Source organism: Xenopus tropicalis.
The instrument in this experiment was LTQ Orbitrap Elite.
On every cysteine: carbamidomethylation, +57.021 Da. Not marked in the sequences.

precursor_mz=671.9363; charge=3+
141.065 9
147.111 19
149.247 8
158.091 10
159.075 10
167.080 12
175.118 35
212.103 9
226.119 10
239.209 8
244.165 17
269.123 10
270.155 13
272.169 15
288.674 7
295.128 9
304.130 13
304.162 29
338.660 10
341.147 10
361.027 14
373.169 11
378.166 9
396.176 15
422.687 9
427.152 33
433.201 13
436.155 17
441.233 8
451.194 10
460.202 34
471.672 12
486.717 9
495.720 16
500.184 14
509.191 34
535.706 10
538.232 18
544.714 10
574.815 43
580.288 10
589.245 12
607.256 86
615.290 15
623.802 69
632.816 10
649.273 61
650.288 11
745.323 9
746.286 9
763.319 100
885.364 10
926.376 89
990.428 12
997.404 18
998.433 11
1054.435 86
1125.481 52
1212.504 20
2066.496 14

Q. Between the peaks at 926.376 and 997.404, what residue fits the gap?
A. Measured gap 71.028 versus residue mass 71.037: a match to alanine (A).

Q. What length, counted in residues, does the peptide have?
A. The peptide is 17 residues long.

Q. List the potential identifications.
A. {"ERDHS[+79.9663]PSAGAYNSEEER": "confident"}

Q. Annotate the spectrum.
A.
int(SA-H2O)	141.065
y(1)-NH3	158.091
int(SA)	159.075
y(1)	175.118
b(2)-NH3	269.123
b(5)-H3PO4^2	304.130
y(2)	304.162
b(7)-H3PO4^2	396.176
y(3)	433.201
b(7)-H2O^2	436.155
b(9)-H3PO4^2	460.202
b(8)-H2O^2	471.672
b(10)-H3PO4^2	495.720
b(9)-H2O^2	500.184
b(9)^2	509.191
b(10)-H2O^2	535.706
b(4)	538.232
b(10)^2	544.714
b(5)-H3PO4	607.256
y(5)	649.273
y(5) iso1	650.288
y(6)-NH3	746.286
y(6)	763.319
y(7)	926.376
b(10)-H3PO4	990.428
y(8)	997.404
y(9)	1054.435
y(10)	1125.481
y(11)	1212.504